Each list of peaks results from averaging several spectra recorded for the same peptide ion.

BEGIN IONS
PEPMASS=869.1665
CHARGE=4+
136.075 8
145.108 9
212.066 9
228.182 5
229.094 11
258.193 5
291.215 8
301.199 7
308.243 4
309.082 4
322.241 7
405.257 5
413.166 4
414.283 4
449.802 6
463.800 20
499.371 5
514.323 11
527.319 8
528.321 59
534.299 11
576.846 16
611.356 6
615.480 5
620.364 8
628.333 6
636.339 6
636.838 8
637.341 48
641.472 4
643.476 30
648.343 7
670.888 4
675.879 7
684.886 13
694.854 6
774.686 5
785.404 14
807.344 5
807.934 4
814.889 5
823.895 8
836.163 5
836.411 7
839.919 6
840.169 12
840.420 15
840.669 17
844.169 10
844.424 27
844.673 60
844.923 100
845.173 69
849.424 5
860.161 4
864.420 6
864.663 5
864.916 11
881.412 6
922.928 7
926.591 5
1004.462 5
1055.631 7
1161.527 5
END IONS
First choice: [+144.1021]-LLK[+144.1021]PGEEPSEYT[+79.9663]DEEDTK[+144.1021]DHNK[+144.1021]QD
Conf.: 75%
Alternative assignments: [+144.1021]-LLK[+144.1021]PGEEPSEY[+79.9663]TDEEDTK[+144.1021]DHNK[+144.1021]QD [10%]; [+144.1021]-LLK[+144.1021]PGEEPS[+79.9663]EYTDEEDTK[+144.1021]DHNK[+144.1021]QD [5%]; [+144.1021]-LLK[+144.1021]PGEEPSEYTDEEDT[+79.9663]K[+144.1021]DHNK[+144.1021]QD [5%]
These differ only in where the modification sits.
Peak identities, assuming the first:
| m/z | ion |
|---|---|
| 534.30 | y3 |
| 648.34 | y4 |
| 785.40 | y5 |
| 637.34 | y8++ |
| 694.85 | y9++ |
| 823.90 | y11++ |
| 881.41 | y12++ |
| 258.19 | b1 |
| 643.48 | b3 |
| 322.24 | b3++ |
| 926.59 | b6 |
| 463.80 | b6++ |
| 1055.63 | b7 |
| 528.32 | b7++ |
| 576.85 | b8++ |
| 620.36 | b9++ |
| 684.89 | b10++ |
| 628.33 | y8-H2O++ |
| 814.89 | y11-H2O++ |
| 922.93 | y13-H3PO4++ |
| 1004.46 | y14-H3PO4++ |
| 611.36 | b9-H2O++ |
| 675.88 | b10-H2O++ |
| 807.93 | b12-H3PO4++ |
| 615.48 | a3 |
| 844.67 | p-H3PO4++++ |
| 864.66 | p-H2O++++ |
| 864.92 | p-NH3++++ |
| 413.17 | internal PGEE |
| 136.08 | Y immonium |
| 145.11 | cleaved tag |
| 844.92 | p-H3PO4++++ 13C |
| 845.17 | p-H3PO4++++ 13C2 |

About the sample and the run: This one is from Plasmodium falciparum. These are HCD spectra.